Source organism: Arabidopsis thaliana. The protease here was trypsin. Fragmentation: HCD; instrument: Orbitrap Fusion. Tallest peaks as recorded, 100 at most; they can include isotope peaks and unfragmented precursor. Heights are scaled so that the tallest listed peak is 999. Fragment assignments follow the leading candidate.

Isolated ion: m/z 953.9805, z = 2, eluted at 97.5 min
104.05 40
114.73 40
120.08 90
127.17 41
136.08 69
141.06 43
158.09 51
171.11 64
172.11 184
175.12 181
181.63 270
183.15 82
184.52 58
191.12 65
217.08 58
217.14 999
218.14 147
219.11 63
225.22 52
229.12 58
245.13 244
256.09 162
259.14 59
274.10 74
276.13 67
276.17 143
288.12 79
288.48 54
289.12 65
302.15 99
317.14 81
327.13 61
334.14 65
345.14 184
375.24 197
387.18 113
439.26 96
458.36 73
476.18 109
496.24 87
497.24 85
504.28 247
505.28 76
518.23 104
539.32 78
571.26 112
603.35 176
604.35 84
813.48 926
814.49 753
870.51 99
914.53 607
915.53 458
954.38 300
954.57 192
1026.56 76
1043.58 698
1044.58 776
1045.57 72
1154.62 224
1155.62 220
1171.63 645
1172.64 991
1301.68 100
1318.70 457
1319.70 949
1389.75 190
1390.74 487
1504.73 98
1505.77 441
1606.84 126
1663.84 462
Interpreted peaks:
- 175.12: y1
- 276.17: y2
- 375.24: y3
- 504.28: y4
- 603.35: y5
- 813.48: y7
- 914.53: y8
- 1043.58: y9
- 1171.63: y10
- 1318.70: y11
- 1389.75: y12
- 245.13: b2
- 302.15: b3
- 518.23: b5
- 158.09: y1-NH3
- 259.14: y2-NH3
- 1026.56: y9-NH3
- 1301.68: y11-NH3
- 571.26: b6-H2O
- 217.14: a2
- 171.11: int IG
- 191.12: int AF-CO
- 217.08: int TD
- 219.11: int AF
- 229.12: int VE
- 256.09: int GTD-H2O
- 274.10: int GTD
- 276.13: int FQ
- 288.12: int TDA
- 345.14: int GTDA
- 439.26: int PIVE
- 104.05: imm(M)
- 120.08: imm(F)
- 218.14: a2 isotope
- 505.28: y4 isotope
- 604.35: y5 isotope
- 814.49: y7 isotope
- 915.53: y8 isotope
- 1044.58: y9 isotope
- 1045.57: y9 2nd isotope
Likeliest peptide: MIGTDAFQETPIVEVTR 99%
Formula: C83H135N21O28S
Precursor mass error: -2.2 ppm
Backbone bonds with an ion: 13 of 16